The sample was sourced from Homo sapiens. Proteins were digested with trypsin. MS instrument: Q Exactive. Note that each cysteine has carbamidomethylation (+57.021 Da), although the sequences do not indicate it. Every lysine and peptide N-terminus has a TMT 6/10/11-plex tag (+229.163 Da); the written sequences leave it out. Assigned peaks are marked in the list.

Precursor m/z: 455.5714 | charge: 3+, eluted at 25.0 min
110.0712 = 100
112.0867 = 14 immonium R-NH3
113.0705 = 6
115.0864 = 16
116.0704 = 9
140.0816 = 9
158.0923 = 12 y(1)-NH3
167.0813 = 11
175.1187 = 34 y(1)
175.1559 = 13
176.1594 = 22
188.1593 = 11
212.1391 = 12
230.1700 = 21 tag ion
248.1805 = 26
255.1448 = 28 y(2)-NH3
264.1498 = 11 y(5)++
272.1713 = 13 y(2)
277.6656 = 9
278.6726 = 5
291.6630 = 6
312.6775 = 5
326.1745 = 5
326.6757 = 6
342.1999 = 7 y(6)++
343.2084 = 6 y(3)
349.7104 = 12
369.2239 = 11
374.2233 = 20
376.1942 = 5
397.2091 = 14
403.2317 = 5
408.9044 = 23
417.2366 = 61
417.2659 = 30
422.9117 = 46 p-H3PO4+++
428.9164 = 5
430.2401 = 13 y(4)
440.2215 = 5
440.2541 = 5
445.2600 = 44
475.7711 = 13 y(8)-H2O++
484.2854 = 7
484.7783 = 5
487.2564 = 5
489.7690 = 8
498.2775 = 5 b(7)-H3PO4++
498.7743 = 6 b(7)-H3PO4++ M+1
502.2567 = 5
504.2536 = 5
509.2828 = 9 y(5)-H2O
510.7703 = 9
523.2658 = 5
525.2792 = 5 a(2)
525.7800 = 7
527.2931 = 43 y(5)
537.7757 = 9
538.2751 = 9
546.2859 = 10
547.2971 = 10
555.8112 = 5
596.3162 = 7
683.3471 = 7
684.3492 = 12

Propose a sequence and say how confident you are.
S[+79.9663]RERPSAPR 0.99

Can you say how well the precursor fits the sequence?
m/z calculated: 455.5714. Resulting error: -0.1 ppm.